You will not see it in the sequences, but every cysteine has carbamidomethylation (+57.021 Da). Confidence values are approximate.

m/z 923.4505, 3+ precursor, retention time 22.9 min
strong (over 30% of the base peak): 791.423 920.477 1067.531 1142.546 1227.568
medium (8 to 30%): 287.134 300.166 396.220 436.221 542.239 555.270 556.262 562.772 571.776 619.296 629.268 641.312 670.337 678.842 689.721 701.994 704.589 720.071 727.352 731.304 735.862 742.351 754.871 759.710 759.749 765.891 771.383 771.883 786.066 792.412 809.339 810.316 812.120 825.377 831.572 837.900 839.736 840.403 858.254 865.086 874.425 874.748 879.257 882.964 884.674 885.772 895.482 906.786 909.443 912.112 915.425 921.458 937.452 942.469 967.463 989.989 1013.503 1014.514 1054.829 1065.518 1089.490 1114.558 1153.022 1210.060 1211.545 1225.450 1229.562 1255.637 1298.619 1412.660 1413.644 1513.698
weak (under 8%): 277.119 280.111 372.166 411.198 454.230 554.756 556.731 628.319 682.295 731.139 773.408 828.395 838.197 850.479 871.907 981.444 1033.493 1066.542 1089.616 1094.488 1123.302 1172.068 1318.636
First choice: AYHEQLTVAEITNACFEPANQMVK(+4.03)
Posterior probability: 99%
Modifications: a SILAC label on K24 | Formula: C120H182[2H]4N32O39S2 | Monoisotopic mass: 2767.3247 Da | Error: +1.8 ppm | Share of listed intensity explained: 39% | From protein: Tubulin alpha-1C chain (TUBA1C, Q9BQE3)
Annotation: 396.220 = y7²⁺; 920.477 = y8; 1227.568 = y10; 1298.619 = y11; 1412.660 = y12; 1513.698 = y13; 372.166 = b3; 629.268 = b5; 742.351 = b6; 942.469 = b8; 1013.503 = b9; 1142.546 = b10; 571.776 = b10²⁺; 1255.637 = b11; 628.319 = b11²⁺; 678.842 = b12²⁺; 735.862 = b13²⁺; 771.383 = b14²⁺; 825.377 = b7-H2O; 562.772 = b10-H2O²⁺; 670.337 = b12-NH3²⁺; 727.352 = b13-NH3²⁺; 1114.558 = a10; 277.119 = internal-FE; 287.134 = internal-TNA; 411.198 = internal-PANQ; 542.239 = internal-PANQM; 771.883 = b14²⁺ 13C; 1014.514 = b9 13C

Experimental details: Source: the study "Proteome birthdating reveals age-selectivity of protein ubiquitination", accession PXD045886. Sample from Homo sapiens. The peptides result from digestion with trypsin. MS2 spectra: HCD, acquired on Orbitrap Fusion Lumos.